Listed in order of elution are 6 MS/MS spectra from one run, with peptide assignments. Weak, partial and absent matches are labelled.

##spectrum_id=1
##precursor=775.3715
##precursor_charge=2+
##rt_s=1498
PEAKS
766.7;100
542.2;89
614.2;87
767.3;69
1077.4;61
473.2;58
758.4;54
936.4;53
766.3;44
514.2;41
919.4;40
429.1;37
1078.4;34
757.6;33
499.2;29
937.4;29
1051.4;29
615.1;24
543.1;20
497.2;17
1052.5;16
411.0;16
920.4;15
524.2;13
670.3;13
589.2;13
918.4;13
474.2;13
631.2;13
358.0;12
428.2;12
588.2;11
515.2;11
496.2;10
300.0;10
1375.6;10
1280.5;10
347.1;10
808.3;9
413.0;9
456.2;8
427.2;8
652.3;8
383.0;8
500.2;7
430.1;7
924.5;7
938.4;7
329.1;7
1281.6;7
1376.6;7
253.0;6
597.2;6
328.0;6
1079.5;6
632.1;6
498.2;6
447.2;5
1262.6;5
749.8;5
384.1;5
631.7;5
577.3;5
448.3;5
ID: LRNDDQGYDNALR (0.99)
Modified residues: none; Precursor mass error: +0.2 ppm
Annotation: y4+ 473.2 | y5+ 588.2 | y7+ 808.3 | y8+ 936.4 | y9+ 1051.4 | y11+ 1280.5 | b4+ 499.2 | b5+ 614.2 | b9+ 1077.4 | b12+ 1375.6 | y4-NH3+ 456.2 | y8-H2O+ 918.4 | y8-NH3+ 919.4 | b2-NH3+ 253.0 | b5-NH3+ 597.2 | parent-H2O++ 766.7 | parent-NH3++ 767.3 | y4+ isotope 474.2 | b4+ isotope 500.2 | b5+ isotope 615.1 | y8-NH3+ isotope 920.4 | y8+ isotope 937.4 | y9+ isotope 1052.5 | b9+ isotope 1078.4 | y11+ isotope 1281.6 | b12+ isotope 1376.6

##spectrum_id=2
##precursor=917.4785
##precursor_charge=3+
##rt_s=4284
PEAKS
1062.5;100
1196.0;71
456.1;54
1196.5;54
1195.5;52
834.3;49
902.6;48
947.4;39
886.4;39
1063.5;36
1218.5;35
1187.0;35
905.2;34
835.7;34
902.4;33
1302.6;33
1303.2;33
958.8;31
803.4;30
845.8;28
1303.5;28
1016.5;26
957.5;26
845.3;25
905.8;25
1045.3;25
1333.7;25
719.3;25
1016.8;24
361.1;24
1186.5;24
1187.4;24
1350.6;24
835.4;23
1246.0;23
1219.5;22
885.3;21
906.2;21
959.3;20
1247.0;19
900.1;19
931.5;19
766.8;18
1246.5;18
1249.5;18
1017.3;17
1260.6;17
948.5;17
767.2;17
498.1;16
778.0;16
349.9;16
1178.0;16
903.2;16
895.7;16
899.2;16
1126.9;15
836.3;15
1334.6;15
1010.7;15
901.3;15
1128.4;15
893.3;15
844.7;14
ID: KINAAYAAQGGTISADGVDIDGTTVTLK (0.90)
Modified residues: none; Precursor mass error: +0.1 ppm
Annotation: y3+ 361.1 | y7+ 719.3 | y8+ 834.3 | y9+ 947.4 | y10+ 1062.5 | y12+ 1218.5 | y13+ 1333.7 | y23++ 1126.9 | b8+ 803.4 | b9+ 931.5 | b16++ 766.8 | b19++ 902.6 | b20++ 958.8 | b21++ 1016.5 | b25++ 1196.0 | b27++ 1302.6 | b25-H2O++ 1186.5 | b26++ or y26-H2O++ 1246.0 | y8+ isotope 835.4 | y9+ isotope 948.5 | y10+ isotope 1063.5 | y12+ isotope 1219.5 | y13+ isotope 1334.6

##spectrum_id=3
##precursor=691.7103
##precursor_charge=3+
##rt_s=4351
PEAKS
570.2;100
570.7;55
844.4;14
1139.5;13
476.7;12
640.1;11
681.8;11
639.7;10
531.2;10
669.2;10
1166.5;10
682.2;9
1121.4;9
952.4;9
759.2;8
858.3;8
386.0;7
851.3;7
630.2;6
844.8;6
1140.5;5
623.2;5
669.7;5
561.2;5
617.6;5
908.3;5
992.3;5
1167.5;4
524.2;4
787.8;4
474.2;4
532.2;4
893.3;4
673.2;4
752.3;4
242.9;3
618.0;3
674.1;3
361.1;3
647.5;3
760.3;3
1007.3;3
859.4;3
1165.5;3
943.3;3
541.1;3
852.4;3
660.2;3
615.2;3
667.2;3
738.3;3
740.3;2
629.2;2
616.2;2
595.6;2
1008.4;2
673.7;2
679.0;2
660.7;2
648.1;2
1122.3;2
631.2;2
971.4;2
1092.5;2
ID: AMNLVHQVVEPDQLIPAAK (0.90)
Modified residues: none; Precursor mass error: +0.1 ppm
Annotation: y4+ 386.0 | y7+ 740.3 | y9+ 952.4 | y9++ 476.7 | y12++ 640.1 | b8+ 893.3 | b9+ 992.3 | b10+ 1121.4 | b10++ 561.2 | b12++ 667.2 | b14++ 787.8 | b15++ 844.4 | b6-H2O+ 648.1 | b10+ isotope 1122.3

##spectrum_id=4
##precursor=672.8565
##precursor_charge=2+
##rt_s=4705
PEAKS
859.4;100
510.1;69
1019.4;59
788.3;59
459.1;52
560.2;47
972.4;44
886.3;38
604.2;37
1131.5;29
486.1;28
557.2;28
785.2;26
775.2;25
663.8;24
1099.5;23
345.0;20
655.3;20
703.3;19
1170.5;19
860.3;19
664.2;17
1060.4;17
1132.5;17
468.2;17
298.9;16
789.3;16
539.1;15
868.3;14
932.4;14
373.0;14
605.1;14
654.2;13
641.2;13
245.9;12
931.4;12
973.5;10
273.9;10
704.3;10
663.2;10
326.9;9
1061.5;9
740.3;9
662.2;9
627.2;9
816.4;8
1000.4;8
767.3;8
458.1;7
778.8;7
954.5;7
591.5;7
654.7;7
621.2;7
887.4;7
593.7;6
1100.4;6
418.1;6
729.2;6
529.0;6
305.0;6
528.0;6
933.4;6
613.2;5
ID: SADVLADLTNVAR (0.99)
Modified residues: none; Precursor mass error: -4.5 ppm
Annotation: y4+ 459.1 | y5+ 560.2 | y7+ 788.3 | y8+ 859.4 | y9+ 972.4 | y11++ 593.7 | b3+ 273.9 | b4+ 373.0 | b5+ 486.1 | b6+ 557.2 | b8+ 785.2 | b9+ 886.3 | b10+ 1000.4 | b11+ 1099.5 | b12+ 1170.5 | y6-H2O+ 655.3 | y9-H2O+ 954.5 | b5-H2O+ 468.2 | b7-H2O+ 654.2 | b8-H2O+ 767.3 | b9-H2O+ 868.3 | a5+ 458.1 | a3+ or y2+ 245.9 | y3+ or a4+ 345.0 | parent-H2O++ 663.8 | y7+ isotope 789.3 | y8+ isotope 860.3 | b9+ isotope 887.4 | y9+ isotope 973.5 | b11+ isotope 1100.4

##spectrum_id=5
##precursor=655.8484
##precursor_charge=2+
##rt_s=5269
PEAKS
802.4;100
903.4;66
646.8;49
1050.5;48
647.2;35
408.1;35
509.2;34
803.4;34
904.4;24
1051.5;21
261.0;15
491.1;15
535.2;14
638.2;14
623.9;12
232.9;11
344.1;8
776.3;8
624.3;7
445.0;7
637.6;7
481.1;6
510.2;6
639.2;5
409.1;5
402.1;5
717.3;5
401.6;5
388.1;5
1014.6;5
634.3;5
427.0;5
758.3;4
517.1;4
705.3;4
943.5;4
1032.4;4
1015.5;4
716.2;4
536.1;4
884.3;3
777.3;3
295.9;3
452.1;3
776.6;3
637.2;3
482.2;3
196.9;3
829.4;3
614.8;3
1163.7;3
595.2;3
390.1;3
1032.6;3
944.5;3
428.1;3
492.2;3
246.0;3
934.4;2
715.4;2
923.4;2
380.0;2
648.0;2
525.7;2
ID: M(ox)IFTPAVFNVR (0.50); alternatively M(ox)LFTPAVFNVR (0.50)
The sequence fits with Ile and with Leu.
Annotation for the first candidate: y3+ 388.1 | y4+ 535.2 | y5+ 634.3 | y6+ 705.3 | y7+ 802.4 | y7++ 401.6 | y8+ 903.4 | y8++ 452.1 | y9+ 1050.5 | y9++ 525.7 | y10+ 1163.7 | b2+ 261.0 | b3+ 408.1 | b4+ 509.2 | b7+ 776.3 | b8+ 923.4 | y9-H2O+ 1032.4 | b3-H2O+ 390.1 | b4-H2O+ 491.1 | b7-H2O+ 758.3 | a2+ 232.9 | a3+ 380.0 | a4+ 481.1 | parent-H2O++ 646.8 | b3+ isotope 409.1 | b4-H2O+ isotope 492.2 | b4+ isotope 510.2 | y4+ isotope 536.1 | y7+ isotope 803.4 | y8+ isotope 904.4 | y9+ isotope 1051.5

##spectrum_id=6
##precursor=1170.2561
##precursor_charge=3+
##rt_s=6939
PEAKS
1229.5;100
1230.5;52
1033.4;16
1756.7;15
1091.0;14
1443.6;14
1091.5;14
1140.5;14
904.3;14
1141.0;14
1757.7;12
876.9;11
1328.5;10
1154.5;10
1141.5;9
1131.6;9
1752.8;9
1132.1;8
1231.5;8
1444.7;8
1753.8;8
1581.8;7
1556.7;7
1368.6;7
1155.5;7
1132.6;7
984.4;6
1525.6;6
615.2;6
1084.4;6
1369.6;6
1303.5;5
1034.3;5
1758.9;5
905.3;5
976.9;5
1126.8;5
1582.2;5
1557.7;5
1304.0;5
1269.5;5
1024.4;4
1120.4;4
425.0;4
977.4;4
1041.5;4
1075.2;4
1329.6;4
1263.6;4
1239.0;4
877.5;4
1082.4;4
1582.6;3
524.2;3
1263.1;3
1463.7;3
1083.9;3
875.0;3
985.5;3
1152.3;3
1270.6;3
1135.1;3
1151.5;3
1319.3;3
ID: LHAFDLSSLGIDVDC(cam)LPVLDVPVEGSSNVIGDR (0.99)
Modified residues: carbamidomethylation on C15; Precursor mass error: -2.6 ppm
Annotation: y9+ 904.3 | y10+ 1033.4 | y12+ 1229.5 | y13+ 1328.5 | y14+ 1443.6 | y15+ 1556.7 | y17+ 1752.8 | y17++ 876.9 | y21++ 1120.4 | y24++ 1263.6 | b9+ 984.4 | b10+ 1041.5 | b11+ 1154.5 | b12+ 1269.5 | b13+ 1368.6 | b16+ 1756.7 | b18++ 976.9 | b20++ 1091.0 | b21++ 1140.5 | b30++ 1581.8 | b21-H2O++ 1131.6 | y9+ isotope 905.3 | b9+ isotope 985.5 | y10+ isotope 1034.3 | b11+ isotope 1155.5 | y12+ isotope 1230.5 | b12+ isotope 1270.6 | y13+ isotope 1329.6 | b13+ isotope 1369.6 | y14+ isotope 1444.7 | y15+ isotope 1557.7 | y17+ isotope 1753.8 | b16+ isotope 1757.7

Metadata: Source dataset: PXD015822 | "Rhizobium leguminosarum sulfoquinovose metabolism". The material is from Rhizobium cf. leguminosarum. The study examines how Rhizobium leguminosarum metabolises sulfoquinovose by comparing whole-cell proteomes of cultures grown with and without sulfoquinovose. Five biological replicates per growth condition were analysed by label-free quantification. Sample conditions: material: whole cell lysate; treatment: sulfoquinovose. Protein cleavage by trypsin. Acquisition: CID on LTQ Orbitrap Elite. Expect fragment mass errors of up to 0.5 m/z.